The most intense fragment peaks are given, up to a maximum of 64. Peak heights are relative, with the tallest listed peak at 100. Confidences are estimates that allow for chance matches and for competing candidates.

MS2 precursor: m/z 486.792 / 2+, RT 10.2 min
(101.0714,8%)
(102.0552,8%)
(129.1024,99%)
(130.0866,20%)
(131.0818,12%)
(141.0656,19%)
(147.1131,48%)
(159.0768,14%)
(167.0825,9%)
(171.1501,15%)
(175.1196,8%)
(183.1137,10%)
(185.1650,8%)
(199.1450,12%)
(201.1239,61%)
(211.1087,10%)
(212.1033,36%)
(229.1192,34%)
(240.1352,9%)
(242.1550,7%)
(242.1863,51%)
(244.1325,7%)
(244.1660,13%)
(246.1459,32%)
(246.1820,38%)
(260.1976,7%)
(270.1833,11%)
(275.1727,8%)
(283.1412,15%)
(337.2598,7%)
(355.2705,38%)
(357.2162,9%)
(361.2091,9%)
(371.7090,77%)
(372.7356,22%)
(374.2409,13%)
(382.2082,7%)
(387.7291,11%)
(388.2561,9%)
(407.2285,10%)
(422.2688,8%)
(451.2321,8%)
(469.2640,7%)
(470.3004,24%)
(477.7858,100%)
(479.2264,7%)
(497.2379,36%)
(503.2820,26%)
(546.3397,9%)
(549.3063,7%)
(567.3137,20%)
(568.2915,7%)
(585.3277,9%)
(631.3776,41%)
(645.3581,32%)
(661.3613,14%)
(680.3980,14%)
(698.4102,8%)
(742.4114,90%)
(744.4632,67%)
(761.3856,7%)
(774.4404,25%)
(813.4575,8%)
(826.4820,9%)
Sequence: EVIKDIQK (confidence 99%)
Modifications: none
Elemental formula: C43H77N11O14
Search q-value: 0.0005
Protein: Signal recognition particle 54 kDa protein (srp54, Q6LX03)
Protein positions: 29-36
Protein's organism: Methanococcus maripaludis
Annotated peaks:
- 477.7858: parent-H2O²⁺
- 129.1024: y(1)-H2O
- 744.4632: y(6)
- 201.1239: a(2)
- 147.1131: y(1)
- 631.3776: y(5)
- 229.1192: b(2)
- 503.2820: y(4)
- 470.3004: b(4)
- 372.7356: y(6)²⁺
- 130.0866: y(1)-NH3
- 567.3137: b(5)-H2O
- 680.3980: b(6)-H2O
- 211.1087: b(2)-H2O
- 585.3277: b(5)
- 357.2162: internal IKD
- 388.2561: y(3)
- 422.2688: y(7)²⁺
- 102.0552: a(1)
- 698.4102: b(6)
- 275.1727: y(2)
- 101.0714: Imm-Q
- 568.2915: b(5)-NH3

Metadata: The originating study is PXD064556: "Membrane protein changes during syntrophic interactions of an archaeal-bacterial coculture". The study's record names Nitratidesulfovibrio vulgaris str. Hildenborough and Methanococcus maripaludis S2. Sample conditions: treatment: monoculture; material: whole cells; medium: CCMA medium, anaerobic, 37 °C; time: stationary phase. The proteins underwent trypsin digestion. Peptides were fragmented with HCD and the spectra were recorded on Orbitrap Exploris 480.